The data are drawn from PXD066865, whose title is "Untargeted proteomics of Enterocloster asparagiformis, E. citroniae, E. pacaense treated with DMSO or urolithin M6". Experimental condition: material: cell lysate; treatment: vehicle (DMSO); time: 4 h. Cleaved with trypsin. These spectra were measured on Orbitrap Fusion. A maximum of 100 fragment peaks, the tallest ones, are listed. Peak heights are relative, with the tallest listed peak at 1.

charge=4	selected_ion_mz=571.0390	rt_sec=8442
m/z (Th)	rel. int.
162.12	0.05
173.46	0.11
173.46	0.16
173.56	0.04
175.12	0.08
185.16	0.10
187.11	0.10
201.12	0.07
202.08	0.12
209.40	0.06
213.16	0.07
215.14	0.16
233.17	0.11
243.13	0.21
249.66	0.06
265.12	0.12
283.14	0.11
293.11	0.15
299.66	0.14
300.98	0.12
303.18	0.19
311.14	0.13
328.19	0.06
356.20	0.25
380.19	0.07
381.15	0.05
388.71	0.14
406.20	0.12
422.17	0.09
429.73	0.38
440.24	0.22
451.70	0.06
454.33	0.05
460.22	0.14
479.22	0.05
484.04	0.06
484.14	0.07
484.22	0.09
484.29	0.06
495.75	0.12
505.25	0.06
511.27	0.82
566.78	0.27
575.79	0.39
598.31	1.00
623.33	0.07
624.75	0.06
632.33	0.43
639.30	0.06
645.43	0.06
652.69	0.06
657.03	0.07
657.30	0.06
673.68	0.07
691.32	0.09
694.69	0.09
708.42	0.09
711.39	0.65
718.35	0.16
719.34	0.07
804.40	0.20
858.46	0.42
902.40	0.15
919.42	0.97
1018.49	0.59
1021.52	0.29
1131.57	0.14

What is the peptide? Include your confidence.
  SNFREGLDVLEYFISAHGAR, 0.99

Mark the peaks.
175.12 y1, 185.16 internal-VL-CO, 201.12 internal-IS, 202.08 b2, 213.16 internal-VL, 215.14 internal-LE-CO, 243.13 internal-LE, 265.12 internal-EY-CO, 283.14 internal-YF-CO, 293.11 internal-EY, 299.66 y6 2+, 303.18 y3, 311.14 internal-YF, 328.19 internal-LDV, 356.20 y7 2+, 406.20 internal-LEY, 429.73 y8 2+, 440.24 y4, 451.70 b8-NH3 2+, 460.22 b8 2+, 505.25 b4, 566.78 prec-NH3 4+, 575.79 y10 2+, 598.31 y6, 632.33 y11 2+, 691.32 b6, 711.39 y7, 804.40 b7, 858.46 y8, 902.40 b8-NH3, 919.42 b8, 1018.49 b9, 1021.52 y9, 1131.57 b10

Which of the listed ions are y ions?
y1, y3, y4, y6, y7, y8, y9, y10 and y11.

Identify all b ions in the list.
b2, b4, b6, b7, b8, b9 and b10.

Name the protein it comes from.
DNA-directed RNA polymerase subunit beta' (rpoC, A0AA41K4W1, Enterocloster citroniae), residues 750 to 769; it is shared, with other genes numbering 2.

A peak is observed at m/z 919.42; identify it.
It is b8 at m/z 919.42: the first 8 residues (SNFREGLD), charge 1+.